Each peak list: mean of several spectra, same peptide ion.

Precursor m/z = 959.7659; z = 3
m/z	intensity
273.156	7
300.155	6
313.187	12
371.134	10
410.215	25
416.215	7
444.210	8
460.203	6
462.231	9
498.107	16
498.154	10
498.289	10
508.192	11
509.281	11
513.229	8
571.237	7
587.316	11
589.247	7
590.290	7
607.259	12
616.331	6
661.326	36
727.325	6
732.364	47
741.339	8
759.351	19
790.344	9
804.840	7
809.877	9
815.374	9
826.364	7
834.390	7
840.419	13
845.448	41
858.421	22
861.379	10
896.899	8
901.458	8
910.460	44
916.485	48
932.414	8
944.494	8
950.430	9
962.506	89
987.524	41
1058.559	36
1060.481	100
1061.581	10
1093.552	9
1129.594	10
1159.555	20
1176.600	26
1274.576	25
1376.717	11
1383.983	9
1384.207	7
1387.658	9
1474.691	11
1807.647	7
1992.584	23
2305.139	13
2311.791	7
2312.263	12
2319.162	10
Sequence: LAQMQQLS(ph)HQDDDSAAAAALAAQTGER
Assignment confidence: 55%
Not ruled out: LAQMQQLSHQDDDS(ph)AAAAALAAQTGER [40%]
From protein: Protein translocase subunit SecA (secA, P10408) | Protein positions: 851-877 | Organism: Escherichia coli
Matched peaks, assuming the first: b3 at 313.187; y4 at 462.231; y5 at 590.290; y6 at 661.326; y7 at 732.364; b14-98^2+ at 790.344; y8 at 845.448; b16-98^2+ at 861.379; b17-98^2+ at 896.899; y9 at 916.485; b18-98^2+ at 932.414; y10 at 987.524; y11 at 1058.559; y12 at 1129.594; b23-98^2+ at 1159.555

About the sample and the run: Sample species: Escherichia coli. Tandem mass spectra were obtained by HCD.